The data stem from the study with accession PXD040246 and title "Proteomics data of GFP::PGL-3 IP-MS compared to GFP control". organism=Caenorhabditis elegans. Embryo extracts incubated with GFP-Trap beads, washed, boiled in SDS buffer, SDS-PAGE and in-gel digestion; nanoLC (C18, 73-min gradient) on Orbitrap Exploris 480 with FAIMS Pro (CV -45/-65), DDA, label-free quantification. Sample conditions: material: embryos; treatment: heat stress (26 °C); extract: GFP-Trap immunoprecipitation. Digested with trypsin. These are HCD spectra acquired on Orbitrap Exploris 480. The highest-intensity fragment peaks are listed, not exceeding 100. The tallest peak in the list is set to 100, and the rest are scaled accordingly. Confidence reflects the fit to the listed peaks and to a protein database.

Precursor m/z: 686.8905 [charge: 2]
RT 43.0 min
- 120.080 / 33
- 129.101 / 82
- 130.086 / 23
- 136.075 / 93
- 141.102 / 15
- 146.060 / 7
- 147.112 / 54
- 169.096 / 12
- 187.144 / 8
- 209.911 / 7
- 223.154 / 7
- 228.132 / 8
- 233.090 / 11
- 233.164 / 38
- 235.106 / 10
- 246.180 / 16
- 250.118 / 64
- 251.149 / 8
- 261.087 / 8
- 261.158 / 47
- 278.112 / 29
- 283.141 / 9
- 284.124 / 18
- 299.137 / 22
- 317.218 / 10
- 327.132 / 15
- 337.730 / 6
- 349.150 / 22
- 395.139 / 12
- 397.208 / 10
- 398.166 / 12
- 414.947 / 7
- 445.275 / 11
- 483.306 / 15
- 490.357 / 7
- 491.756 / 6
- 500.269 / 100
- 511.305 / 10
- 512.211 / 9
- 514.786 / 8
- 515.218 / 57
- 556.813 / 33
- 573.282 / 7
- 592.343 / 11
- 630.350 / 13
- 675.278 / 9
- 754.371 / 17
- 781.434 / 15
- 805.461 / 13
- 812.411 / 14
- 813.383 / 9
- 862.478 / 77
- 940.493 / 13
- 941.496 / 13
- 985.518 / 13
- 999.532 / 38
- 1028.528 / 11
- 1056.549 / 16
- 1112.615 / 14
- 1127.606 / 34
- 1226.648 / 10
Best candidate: LFLHGNVFGAAVK
Match probability: 0.99
Other possibilities: n/a
Mods: none
Formula: C66H101N17O15
Explained intensity: 56%
Cleavages seen: 11 of 12
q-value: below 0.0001
Matched peaks: 500.269 -> y(10) 2+ | 129.101 -> y(1)-H2O | 862.478 -> y(9) | 147.112 -> y(1) | 261.158 -> b(2) | 233.164 -> a(2) | 999.532 -> y(10) | 1127.606 -> b(11) | 120.080 -> F immonium | 556.813 -> y(11) 2+ | 130.086 -> y(1)-NH3 | 1056.549 -> b(10) | 246.180 -> y(2) | 483.306 -> a(4) | 781.434 -> b(7) | 1112.615 -> y(11) | 805.461 -> y(8) | 985.518 -> b(9) | 630.350 -> y(12) 2+ | 592.343 -> y(6) | 445.275 -> y(5) | 511.305 -> b(4) | 317.218 -> y(3) | 1226.648 -> b(12) | 251.149 -> internal LH | 223.154 -> internal LH-CO | 491.756 -> y(10)-NH3 2+